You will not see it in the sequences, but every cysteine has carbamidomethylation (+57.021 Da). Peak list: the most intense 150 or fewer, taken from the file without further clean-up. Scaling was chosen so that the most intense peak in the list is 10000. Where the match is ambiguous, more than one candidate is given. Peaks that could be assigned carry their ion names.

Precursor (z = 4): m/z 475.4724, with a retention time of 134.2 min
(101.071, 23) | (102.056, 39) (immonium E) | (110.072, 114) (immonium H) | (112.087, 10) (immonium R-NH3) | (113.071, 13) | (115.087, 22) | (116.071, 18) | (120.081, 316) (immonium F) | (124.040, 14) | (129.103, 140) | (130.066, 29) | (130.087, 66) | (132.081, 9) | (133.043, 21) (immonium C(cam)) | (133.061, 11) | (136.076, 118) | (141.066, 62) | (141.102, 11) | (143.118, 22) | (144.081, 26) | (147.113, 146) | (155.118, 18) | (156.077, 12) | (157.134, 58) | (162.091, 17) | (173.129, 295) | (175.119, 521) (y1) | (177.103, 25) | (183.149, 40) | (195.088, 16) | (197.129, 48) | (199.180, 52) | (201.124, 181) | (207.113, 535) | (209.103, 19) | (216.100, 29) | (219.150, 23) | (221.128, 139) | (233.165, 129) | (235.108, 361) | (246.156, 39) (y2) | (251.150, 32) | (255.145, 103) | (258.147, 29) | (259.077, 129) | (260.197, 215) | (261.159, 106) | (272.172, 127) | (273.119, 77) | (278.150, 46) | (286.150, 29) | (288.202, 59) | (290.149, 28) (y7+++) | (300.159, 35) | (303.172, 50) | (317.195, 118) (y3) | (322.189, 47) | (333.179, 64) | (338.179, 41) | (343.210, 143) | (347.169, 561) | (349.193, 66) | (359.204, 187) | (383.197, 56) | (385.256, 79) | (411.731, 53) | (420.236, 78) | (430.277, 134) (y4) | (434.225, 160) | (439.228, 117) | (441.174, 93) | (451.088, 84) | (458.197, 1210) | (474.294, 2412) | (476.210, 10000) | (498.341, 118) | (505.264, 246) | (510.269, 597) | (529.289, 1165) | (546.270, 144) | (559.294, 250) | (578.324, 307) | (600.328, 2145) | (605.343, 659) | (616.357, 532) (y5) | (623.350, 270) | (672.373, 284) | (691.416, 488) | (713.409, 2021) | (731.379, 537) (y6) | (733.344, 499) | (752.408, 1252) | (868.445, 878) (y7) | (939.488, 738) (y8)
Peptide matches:
#1 GETFDICHAHDWLAAR [99%]
Mods: only the fixed ones
Error: +4.0 ppm
Intensity explained: 12%
Backbone bonds with an ion: 8 of 15
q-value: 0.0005
Source protein: 1,4-alpha-glucan branching enzyme (BN1205_038560, B9QKN1)
Residues: 1147-1162
Apparently also in the isolation window: SFLAWAPR (2+), giving b2 235.108, y2 272.172, y3 343.210, y4 529.289, y5 600.328, y6 713.409

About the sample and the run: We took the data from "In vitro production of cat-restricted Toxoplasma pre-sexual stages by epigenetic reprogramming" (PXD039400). Species in the dataset: Homo sapiens and Toxoplasma gondii RH. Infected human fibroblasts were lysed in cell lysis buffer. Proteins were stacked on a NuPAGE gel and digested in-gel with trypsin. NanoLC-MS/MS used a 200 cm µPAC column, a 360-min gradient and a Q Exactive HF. Sample conditions: strain: RH AP2XII-1 mAID / AP2XI-2 mAID; material: infected human foreskin fibroblast cells; genotype: AP2XII-1 and AP2XI-2 conditional double knockdown (auxin-inducible degron); treatment: indole-3-acetic acid (AP2 depletion); time: 48 h; medium: DMEM with 10% fetal bovine serum. The sample was digested using trypsin. Instrument for these spectra: Q Exactive HF.